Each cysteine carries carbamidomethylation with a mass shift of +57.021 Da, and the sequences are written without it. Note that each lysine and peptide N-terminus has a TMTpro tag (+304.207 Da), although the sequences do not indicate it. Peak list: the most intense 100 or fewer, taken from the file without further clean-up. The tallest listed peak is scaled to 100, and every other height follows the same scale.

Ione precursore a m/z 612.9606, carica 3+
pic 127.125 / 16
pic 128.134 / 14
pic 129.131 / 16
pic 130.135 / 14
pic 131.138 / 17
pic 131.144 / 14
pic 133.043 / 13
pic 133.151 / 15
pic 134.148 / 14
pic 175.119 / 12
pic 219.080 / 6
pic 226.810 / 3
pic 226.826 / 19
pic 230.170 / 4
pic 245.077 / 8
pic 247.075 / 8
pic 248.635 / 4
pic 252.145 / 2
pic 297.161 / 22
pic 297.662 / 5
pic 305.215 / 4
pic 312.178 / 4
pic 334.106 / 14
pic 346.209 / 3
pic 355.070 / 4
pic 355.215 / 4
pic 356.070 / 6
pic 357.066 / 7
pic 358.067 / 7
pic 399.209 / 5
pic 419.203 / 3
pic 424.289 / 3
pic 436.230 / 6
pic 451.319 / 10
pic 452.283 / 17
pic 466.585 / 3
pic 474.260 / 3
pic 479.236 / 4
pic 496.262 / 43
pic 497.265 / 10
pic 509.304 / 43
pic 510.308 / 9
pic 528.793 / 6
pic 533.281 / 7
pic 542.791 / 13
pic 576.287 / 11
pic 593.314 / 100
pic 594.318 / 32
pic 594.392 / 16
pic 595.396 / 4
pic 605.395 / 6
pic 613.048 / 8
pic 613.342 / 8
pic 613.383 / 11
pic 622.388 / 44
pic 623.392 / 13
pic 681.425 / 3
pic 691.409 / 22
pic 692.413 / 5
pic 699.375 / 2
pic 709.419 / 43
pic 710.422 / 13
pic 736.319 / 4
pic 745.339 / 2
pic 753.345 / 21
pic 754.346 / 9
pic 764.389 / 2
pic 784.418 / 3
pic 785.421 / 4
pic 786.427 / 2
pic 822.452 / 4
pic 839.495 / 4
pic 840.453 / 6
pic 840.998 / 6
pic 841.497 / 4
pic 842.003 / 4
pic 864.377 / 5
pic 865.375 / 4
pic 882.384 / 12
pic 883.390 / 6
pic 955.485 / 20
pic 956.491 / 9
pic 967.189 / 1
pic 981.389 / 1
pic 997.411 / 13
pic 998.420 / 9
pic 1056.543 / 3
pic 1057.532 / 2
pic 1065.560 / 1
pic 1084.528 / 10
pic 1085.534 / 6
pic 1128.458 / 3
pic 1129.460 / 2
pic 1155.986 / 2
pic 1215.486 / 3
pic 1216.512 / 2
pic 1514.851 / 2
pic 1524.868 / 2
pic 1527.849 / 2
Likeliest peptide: FGISMDECPPSHR
Match confidence: 0.99
Runners-up: -
Mods: only the fixed ones | Formula: C72[13C]7H122N20[15N]2O24S2 | Theoretical neutral mass: 1835.8619 Da | Precursor error: -1.1 ppm | Matched intensity: 81% | Bonds covered: 12 of 12 | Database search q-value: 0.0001 | Precursor neutral mass: 1835.860 Da | Order not fixed by the main ion series: none
Explained peaks:
127.125  reporter ion
128.134  reporter ion
129.131  reporter ion
130.135  reporter ion
131.138  reporter ion
131.144  reporter ion
133.043  imm(C(cam))
133.151  reporter ion
134.148  reporter ion
175.119  y1
219.080  int SM
245.077  int DE
247.075  int MD
248.635  y4^2
297.161  y5^2
297.662  y5^2 iso1
305.215  tag ion
312.178  y2
334.106  int SMD
399.209  y3
419.203  int PPSH
424.289  a1
452.283  b1
479.236  y4-NH3
496.262  y4
497.265  y4 iso1
509.304  b2
510.308  b2 iso1
576.287  y5-NH3
593.314  y5
594.318  y5 iso1
594.392  a3
595.396  a3 iso1
622.388  b3
623.392  b3 iso1
681.425  a4
691.409  b4-H2O
692.413  b4-H2O iso1
709.419  b4
710.422  b4 iso1
736.319  y6-NH3
753.345  y6
754.346  y6 iso1
822.452  b5-H2O
840.453  b5
864.377  y7-H2O
865.375  y7-H2O iso1
882.384  y7
883.390  y7 iso1
955.485  b6
956.491  b6 iso1
997.411  y8
998.420  y8 iso1
1084.528  b7
1085.534  b7 iso1
1128.458  y9
1129.460  y9 iso1
1215.486  y10

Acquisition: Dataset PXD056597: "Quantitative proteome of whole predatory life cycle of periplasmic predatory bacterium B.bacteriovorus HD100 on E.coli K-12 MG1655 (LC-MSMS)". Sample source (organism): Bdellovibrio bacteriovorus HD100. Proteolytic enzyme: trypsin. Measured on Orbitrap Fusion Lumos.